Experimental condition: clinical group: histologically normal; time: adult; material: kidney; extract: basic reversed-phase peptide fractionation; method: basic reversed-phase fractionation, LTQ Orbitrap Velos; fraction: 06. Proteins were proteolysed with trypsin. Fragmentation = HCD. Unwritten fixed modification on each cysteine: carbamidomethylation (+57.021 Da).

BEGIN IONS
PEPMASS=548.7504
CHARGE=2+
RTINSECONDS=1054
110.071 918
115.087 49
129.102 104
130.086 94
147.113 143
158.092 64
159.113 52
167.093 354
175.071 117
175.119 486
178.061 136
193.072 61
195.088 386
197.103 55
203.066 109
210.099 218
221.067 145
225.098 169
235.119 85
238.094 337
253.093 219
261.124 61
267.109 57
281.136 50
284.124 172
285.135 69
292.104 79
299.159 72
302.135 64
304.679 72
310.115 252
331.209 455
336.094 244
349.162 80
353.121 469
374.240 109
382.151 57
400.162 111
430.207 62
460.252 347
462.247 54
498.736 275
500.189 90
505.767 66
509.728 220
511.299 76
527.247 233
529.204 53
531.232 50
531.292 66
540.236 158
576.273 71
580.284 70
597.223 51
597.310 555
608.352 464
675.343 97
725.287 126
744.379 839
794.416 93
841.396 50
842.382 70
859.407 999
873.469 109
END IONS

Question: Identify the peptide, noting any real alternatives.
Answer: [Carbamyl]-GHDFHEGVR (confidence 99%)

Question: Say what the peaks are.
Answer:
| m/z | ion |
|---|---|
| 110.071 | Imm-H |
| 158.092 | y1-NH3 |
| 175.119 | y1 |
| 210.099 | a2 |
| 225.098 | internal-HD-CO |
| 238.094 | b2 |
| 253.093 | internal-HD |
| 267.109 | internal-HE |
| 285.135 | internal-FH |
| 299.159 | y5^2+ |
| 331.209 | y3 |
| 353.121 | b3 |
| 400.162 | internal-HDF |
| 430.207 | y7^2+ |
| 460.252 | y4 |
| 498.736 | y8^2+ |
| 500.189 | b4 |
| 529.204 | internal-DFHE |
| 540.236 | parent-NH3^2+ |
| 580.284 | y5-NH3 |
| 597.310 | y5 |
| 744.379 | y6 |
| 841.396 | y7-H2O |
| 842.382 | y7-NH3 |
| 859.407 | y7 |

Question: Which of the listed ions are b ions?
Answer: b2, b3 and b4.

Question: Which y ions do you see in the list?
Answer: y1, y3, y4, y5, y6, y7 and y8.

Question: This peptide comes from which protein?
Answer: 3-hydroxyisobutyryl-CoA hydrolase, mitochondrial (HIBCH, Q6NVY1), residues 339 to 347.

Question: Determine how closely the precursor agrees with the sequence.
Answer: Compared with the calculated m/z (548.7496), the error amounts to +1.5 ppm.